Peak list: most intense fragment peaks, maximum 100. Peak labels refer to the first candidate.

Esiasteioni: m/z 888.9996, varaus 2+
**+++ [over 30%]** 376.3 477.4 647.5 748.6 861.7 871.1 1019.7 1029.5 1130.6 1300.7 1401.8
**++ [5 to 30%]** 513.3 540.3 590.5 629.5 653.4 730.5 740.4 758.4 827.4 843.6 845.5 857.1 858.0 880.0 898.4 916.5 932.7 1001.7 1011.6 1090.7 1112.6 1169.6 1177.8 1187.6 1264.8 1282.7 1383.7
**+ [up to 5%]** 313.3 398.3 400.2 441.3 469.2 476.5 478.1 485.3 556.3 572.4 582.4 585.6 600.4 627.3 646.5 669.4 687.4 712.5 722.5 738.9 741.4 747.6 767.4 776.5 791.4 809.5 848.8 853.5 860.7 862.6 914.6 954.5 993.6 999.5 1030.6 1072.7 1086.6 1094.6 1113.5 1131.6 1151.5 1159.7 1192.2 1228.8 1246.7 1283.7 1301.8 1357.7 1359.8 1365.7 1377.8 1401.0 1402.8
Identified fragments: 376.3 y1, 477.4 y2, 590.5 y3, 647.5 y4, 748.6 y5, 861.7 y6, 932.7 y7, 1019.7 y8, 1090.7 y9, 1177.8 y10, 1264.8 y11, 1377.8 y12, 400.2 b5, 513.3 b6, 600.4 b7, 687.4 b8, 758.4 b9, 845.5 b10, 916.5 b11, 1029.5 b12, 1130.6 b13, 1187.6 b14, 1300.7 b15, 1401.8 b16, 629.5 y4-H2O, 843.6 y6-H2O, 914.6 y7-H2O, 1072.7 y9-H2O, 1246.7 y11-H2O, 669.4 b8-H2O, 740.4 b9-H2O, 827.4 b10-H2O, 898.4 b11-H2O, 1011.6 b12-H2O, 1112.6 b13-H2O, 1169.6 b14-H2O, 1282.7 b15-H2O, 1383.7 b16-H2O, 880.0 prec-H2O++, 741.4 b9-H2O isotope, 862.6 y6 isotope, 1030.6 b12 isotope, 1113.5 b13-H2O isotope, 1131.6 b13 isotope, 1283.7 b15-H2O isotope, 1301.8 b15 isotope, 1402.8 b16 isotope
Proposed peptides:
  DAAAALSSASALTGLTK[TMT6plex] | 99%
Calculated mass: 1775.9832 Da; Precursor mass error: +0.8 ppm; Bonds covered: 12 of 16; Species: Homo sapiens

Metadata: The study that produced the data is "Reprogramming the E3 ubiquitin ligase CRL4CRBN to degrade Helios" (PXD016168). Sample source (organism): Homo sapiens. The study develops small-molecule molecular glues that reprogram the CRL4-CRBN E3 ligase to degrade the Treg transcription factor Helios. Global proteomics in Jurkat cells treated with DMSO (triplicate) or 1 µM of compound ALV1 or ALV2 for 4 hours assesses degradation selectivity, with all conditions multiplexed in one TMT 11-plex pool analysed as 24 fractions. The protease here was trypsin. MS/MS on Orbitrap Fusion Lumos, fragmentation by CID. MS2 resolution: low (0.5 m/z tolerance).